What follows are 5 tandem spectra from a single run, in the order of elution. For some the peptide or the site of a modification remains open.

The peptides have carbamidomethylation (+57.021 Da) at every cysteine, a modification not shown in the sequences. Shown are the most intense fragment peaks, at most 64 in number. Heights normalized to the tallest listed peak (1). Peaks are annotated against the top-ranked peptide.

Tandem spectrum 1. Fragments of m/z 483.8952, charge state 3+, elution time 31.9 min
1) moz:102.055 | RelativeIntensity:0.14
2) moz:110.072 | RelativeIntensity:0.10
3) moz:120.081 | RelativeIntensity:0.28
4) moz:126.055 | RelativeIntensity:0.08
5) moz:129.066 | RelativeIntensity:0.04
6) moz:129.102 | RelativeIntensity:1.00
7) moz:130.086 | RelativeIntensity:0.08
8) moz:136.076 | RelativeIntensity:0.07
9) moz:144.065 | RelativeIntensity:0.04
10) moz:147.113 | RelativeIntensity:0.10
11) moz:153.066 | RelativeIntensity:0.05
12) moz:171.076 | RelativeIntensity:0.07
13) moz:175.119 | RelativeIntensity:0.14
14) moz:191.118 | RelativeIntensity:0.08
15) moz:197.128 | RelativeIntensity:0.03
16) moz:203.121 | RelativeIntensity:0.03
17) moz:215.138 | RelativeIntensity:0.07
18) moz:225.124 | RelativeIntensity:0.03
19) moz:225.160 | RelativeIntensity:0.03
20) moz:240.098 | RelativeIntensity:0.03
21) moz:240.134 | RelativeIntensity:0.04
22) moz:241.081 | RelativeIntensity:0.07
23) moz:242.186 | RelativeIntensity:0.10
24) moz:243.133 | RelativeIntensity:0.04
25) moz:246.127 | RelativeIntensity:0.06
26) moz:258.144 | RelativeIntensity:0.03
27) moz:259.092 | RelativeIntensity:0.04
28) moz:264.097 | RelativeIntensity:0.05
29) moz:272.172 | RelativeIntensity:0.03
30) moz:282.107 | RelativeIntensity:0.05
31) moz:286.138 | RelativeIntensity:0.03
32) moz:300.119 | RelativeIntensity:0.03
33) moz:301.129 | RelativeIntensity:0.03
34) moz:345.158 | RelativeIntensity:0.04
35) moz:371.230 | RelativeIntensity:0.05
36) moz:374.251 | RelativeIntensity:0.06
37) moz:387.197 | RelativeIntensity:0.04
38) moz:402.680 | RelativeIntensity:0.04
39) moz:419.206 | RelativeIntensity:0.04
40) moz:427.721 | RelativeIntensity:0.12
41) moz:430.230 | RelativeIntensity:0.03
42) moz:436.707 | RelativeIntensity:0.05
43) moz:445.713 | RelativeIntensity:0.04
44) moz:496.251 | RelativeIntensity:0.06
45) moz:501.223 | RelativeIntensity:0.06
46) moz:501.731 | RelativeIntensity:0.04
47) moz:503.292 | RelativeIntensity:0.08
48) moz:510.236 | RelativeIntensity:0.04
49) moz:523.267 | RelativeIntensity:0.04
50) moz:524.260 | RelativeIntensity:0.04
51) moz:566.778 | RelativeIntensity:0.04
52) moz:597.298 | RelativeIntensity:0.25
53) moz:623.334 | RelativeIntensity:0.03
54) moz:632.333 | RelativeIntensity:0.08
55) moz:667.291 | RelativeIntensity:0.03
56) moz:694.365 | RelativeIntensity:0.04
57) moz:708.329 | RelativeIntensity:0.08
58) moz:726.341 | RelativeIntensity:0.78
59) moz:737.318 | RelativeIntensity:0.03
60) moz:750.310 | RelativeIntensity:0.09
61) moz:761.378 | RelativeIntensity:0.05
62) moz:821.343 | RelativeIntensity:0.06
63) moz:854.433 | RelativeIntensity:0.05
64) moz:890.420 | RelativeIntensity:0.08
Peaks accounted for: {"102.055": "immonium E", "175.119": "y1", "374.251": "y3", "436.707": "y7-H2O 2+", "445.713": "y7 2+", "503.292": "y4", "510.236": "y8 2+", "632.333": "y5", "761.378": "y6", "890.420": "y7"}
Likeliest peptide: GMLQEEEEEAKR at M+1 - 0.90
Chemical formula: C58H97N17O24S | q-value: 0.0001 | Protein: Capping protein-inhibiting regulator of actin dynamics (Cracd, Q5PR69) | Precursor neutral mass: 1448.664 Da (M+1 peak)

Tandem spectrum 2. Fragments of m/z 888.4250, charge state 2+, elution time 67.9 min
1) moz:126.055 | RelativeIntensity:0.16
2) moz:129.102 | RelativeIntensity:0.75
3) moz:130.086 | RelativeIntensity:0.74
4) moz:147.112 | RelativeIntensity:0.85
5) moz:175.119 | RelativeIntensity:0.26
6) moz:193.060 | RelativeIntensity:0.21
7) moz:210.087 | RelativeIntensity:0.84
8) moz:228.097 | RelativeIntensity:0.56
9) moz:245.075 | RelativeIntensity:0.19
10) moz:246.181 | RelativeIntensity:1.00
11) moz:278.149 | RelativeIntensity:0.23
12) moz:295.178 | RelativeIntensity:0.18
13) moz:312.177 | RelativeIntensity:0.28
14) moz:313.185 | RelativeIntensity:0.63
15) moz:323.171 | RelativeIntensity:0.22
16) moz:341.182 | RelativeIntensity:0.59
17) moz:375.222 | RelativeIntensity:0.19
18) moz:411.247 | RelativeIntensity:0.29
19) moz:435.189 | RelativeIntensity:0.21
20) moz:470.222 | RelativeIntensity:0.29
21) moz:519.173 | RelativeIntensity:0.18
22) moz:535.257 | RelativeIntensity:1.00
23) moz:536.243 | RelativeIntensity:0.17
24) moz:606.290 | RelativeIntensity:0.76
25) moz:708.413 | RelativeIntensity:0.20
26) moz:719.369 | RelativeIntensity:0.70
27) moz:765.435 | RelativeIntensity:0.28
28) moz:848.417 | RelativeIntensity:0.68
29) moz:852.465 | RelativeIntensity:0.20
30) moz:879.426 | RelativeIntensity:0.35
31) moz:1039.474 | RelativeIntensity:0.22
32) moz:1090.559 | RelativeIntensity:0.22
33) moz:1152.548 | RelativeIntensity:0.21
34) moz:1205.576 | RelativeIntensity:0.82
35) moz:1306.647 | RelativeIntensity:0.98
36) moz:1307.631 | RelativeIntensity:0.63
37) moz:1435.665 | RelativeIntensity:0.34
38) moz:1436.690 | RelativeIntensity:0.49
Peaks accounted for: {"129.102": "y1-H2O", "130.086": "y1-NH3", "147.112": "y1", "210.087": "b2-H2O", "228.097": "b2", "246.181": "y2", "313.185": "a3", "323.171": "b3-H2O", "341.182": "b3", "375.222": "y3", "470.222": "b4", "535.257": "y4", "606.290": "y5", "719.369": "y6", "848.417": "y7", "879.426": "prec-H2O 2+", "1039.474": "b9-H2O", "1090.559": "y9", "1152.548": "b10-H2O", "1205.576": "y10", "1306.647": "y11", "1435.665": "y12"}
Likeliest peptide: [+42.0106]-QGLETDNKELACEVK - 0.70; something else - 0.30
Precursor neutral mass: 1774.835 Da

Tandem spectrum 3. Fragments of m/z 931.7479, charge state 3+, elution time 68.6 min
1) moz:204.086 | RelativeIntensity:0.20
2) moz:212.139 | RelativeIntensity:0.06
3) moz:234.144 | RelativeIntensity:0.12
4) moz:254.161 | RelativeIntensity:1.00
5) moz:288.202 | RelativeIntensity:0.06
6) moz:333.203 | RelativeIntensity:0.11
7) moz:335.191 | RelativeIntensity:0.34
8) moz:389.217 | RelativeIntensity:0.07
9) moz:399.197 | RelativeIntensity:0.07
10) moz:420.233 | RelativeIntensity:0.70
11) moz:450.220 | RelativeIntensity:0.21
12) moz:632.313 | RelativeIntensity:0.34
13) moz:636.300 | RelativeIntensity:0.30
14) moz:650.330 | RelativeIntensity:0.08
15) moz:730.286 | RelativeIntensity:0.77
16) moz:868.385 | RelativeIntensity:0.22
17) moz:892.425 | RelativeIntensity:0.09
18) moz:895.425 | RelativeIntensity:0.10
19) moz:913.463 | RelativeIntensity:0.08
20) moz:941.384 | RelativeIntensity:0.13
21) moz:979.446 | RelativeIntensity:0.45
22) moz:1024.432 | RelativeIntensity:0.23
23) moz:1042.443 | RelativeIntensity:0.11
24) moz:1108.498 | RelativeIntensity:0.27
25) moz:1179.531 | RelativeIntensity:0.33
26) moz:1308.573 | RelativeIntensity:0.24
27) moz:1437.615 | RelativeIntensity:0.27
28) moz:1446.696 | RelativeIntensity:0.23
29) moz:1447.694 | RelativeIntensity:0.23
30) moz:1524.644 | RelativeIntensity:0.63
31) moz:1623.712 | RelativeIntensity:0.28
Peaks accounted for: {"234.144": "y2", "254.161": "b2", "333.203": "b3-H2O", "335.191": "y3", "420.233": "b4-H3PO4", "450.220": "y4", "632.313": "b6-H3PO4", "636.300": "y5", "730.286": "b6", "892.425": "y7", "941.384": "b8", "979.446": "y8", "1024.432": "b9-H2O", "1042.443": "b9", "1108.498": "y9", "1179.531": "y10", "1308.573": "y11", "1437.615": "y12", "1524.644": "y13", "1623.712": "y14"}
Likeliest peptide: RPPS[+79.9663]PDPNTKVSEEAESQQWDTSK - 0.95
Chemical formula: C114H178N33O47P | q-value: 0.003 | Protein: Spectrin beta chain, non-erythrocytic 1 (Sptbn1, Q62261) | Precursor neutral mass: 2792.222 Da

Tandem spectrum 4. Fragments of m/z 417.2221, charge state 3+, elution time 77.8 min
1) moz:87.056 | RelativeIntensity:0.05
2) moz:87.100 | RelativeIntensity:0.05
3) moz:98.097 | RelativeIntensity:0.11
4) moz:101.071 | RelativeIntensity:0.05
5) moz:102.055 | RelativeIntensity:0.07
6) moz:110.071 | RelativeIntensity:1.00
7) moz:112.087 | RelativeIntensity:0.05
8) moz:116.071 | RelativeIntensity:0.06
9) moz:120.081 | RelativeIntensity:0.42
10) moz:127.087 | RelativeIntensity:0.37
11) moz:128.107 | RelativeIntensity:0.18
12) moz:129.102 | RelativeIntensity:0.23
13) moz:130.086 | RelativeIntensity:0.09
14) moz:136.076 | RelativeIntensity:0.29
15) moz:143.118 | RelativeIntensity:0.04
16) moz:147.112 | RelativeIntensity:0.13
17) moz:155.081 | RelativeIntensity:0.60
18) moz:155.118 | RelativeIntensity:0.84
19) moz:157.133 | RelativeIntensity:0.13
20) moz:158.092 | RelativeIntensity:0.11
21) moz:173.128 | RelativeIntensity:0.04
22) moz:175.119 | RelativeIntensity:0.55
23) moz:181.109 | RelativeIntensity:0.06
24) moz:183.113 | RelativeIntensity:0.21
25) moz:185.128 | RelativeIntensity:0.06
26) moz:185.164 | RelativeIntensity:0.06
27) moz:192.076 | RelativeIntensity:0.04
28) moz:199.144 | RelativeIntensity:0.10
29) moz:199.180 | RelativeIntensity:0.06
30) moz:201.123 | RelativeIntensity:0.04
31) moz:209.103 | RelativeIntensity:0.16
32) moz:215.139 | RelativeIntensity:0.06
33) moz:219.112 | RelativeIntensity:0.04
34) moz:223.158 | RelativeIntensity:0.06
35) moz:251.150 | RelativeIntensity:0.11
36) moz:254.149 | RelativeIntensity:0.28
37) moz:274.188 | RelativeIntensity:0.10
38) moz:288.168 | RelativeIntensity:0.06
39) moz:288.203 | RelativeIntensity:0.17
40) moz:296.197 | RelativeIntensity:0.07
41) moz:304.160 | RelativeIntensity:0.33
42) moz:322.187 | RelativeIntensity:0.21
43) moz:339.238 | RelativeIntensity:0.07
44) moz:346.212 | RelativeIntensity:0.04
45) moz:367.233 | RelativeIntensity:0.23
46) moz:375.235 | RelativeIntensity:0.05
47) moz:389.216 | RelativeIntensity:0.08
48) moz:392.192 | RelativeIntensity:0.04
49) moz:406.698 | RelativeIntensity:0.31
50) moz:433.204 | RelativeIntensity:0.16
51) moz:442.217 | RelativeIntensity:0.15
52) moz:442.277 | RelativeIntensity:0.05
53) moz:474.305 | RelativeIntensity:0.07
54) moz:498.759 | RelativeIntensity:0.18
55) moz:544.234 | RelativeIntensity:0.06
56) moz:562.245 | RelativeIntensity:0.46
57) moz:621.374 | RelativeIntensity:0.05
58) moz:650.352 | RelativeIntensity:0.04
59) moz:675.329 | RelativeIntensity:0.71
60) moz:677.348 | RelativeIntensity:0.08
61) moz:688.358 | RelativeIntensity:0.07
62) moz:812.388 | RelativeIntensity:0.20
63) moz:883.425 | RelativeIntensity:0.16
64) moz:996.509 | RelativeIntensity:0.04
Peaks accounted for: {"102.055": "immonium E", "110.071": "immonium H", "112.087": "immonium R-NH3", "127.087": "a2", "155.081": "b2", "157.133": "LA-CO internal", "158.092": "y1-NH3", "175.119": "y1", "181.109": "AH-CO internal", "185.128": "LA internal", "209.103": "AH internal", "251.150": "HL internal", "254.149": "b3", "288.168": "b6 2+", "304.160": "y2", "322.187": "LAH internal", "339.238": "a4", "367.233": "b4", "406.698": "y6 2+", "433.204": "y3", "442.217": "y7 2+", "498.759": "y8 2+", "544.234": "y4-H2O", "562.245": "y4", "675.329": "y5", "812.388": "y6", "883.425": "y7", "996.509": "y8"}
Likeliest peptide: [+26.0157]-AGVLAHLEEER - 0.90
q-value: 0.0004 | Precursor neutral mass: 1248.644 Da

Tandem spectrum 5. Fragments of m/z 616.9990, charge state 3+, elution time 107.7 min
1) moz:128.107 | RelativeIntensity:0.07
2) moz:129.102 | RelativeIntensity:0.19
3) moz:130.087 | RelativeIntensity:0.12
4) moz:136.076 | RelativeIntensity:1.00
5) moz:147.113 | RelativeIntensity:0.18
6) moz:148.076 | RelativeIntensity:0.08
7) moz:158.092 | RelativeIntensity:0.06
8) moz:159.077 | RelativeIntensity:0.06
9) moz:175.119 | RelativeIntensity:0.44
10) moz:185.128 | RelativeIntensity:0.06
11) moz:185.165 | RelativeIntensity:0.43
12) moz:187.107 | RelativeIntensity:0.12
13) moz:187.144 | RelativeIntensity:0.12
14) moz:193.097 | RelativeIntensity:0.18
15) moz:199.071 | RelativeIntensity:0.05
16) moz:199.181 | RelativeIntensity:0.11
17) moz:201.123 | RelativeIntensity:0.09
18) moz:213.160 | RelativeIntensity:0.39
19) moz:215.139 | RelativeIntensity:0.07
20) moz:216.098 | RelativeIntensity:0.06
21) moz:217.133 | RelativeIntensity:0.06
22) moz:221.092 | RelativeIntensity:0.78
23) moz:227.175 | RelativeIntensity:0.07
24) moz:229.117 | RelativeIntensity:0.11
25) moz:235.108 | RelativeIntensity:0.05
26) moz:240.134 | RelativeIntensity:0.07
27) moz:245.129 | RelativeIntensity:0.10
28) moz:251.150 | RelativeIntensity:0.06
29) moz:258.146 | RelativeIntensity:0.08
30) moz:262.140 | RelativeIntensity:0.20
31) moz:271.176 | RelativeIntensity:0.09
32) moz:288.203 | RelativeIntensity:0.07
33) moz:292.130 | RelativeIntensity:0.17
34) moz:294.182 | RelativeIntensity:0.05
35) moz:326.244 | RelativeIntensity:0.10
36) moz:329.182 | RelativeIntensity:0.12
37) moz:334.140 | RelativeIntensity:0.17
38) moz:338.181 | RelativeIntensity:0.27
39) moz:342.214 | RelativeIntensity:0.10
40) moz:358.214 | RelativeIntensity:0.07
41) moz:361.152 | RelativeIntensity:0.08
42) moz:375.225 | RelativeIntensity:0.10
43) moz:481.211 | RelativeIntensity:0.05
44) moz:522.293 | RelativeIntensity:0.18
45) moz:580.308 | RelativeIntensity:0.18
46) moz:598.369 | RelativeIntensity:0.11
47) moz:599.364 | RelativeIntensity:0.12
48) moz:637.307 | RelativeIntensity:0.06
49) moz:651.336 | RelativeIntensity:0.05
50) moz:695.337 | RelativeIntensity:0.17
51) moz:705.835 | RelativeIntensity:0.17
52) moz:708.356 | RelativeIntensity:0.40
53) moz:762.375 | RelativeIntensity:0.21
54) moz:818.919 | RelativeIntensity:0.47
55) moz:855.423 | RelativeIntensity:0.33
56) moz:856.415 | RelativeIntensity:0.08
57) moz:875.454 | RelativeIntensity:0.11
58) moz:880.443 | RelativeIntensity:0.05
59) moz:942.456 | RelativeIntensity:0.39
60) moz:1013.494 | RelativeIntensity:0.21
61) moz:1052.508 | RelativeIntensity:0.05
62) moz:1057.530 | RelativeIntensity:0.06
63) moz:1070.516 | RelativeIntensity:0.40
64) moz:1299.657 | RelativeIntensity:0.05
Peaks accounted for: {"136.076": "immonium Y", "158.092": "y1-NH3", "175.119": "y1", "185.165": "a2", "213.160": "b2", "326.244": "b3", "338.181": "y2", "580.308": "y4", "637.307": "y10 2+", "695.337": "y5", "705.835": "y11 2+", "762.375": "y12 2+", "818.919": "y13 2+", "875.454": "y14 2+", "880.443": "y7"}
Likeliest peptide: VLLLHLEEGKDLEYR with a sodium ion in place of a proton (+21.982 Da) (unlocalised) - 0.90
Protein: Unconventional myosin-Va (Myo5a, Q99104) | Precursor neutral mass: 1847.975 Da

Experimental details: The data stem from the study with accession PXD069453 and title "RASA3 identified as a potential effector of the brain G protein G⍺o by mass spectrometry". Organism(s): Mus musculus. Experimental condition: material: whole brain lysate immunoprecipitate; treatment: anti-Gαo IP, GDP; dose: 100 µM nucleotide; extract: gel plug in-gel tryptic digest. Proteolytic enzyme: trypsin. Instrument: Q Exactive Plus.